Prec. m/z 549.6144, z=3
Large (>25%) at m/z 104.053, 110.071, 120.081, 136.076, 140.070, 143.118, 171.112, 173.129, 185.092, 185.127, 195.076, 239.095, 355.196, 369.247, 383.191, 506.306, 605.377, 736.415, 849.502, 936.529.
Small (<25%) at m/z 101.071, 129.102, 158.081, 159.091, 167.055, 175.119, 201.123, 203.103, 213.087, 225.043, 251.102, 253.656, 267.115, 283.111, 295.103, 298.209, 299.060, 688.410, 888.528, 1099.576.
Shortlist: {"ETGLM[Oxidation]YSIMVHALR[Label:13C(6)15N(4)]": "99%"}
Chemical formula: C65[13C]6H117N15[15N]4O21S2; Calculated monoisotopic mass: 1645.8196 Da; Error: +1.1 ppm; Intensity explained: 59%; Protein match: DNA-dependent protein kinase catalytic subunit (PRKDC, P78527); Protein positions: 3976-3989; Species: Homo sapiens; Precursor neutral mass: 1645.821 Da
Explained peaks: immonium M = 104.053 | immonium H = 110.071 | immonium Y = 136.076 | int GL-CO = 143.118 | int GL = 171.112 | int SI-CO = 173.129 | y1 = 185.127 | int SI = 201.123 | a2 = 203.103 | b2-H2O = 213.087 | int YS = 251.102 | y4++ = 253.656 | y2 = 298.209 | y3 = 369.247 | b4-H2O = 383.191 | y4 = 506.306 | y5 = 605.377 | y6 = 736.415 | y7 = 849.502 | y8 = 936.529

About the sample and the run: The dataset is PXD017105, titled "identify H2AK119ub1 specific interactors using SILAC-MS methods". Sample: Homo sapiens. Recorded for this sample: strain: HEK293T; material: nuclear extract pull-down; extract: mononucleosome pull-down, in-gel digest; bait: H2AK119ub1 mononucleosome and unmodified H2A mononucleosome mixed. Digestion of the proteins employed trypsin. Spectra were acquired by HCD fragmentation; the instrument was Q Exactive.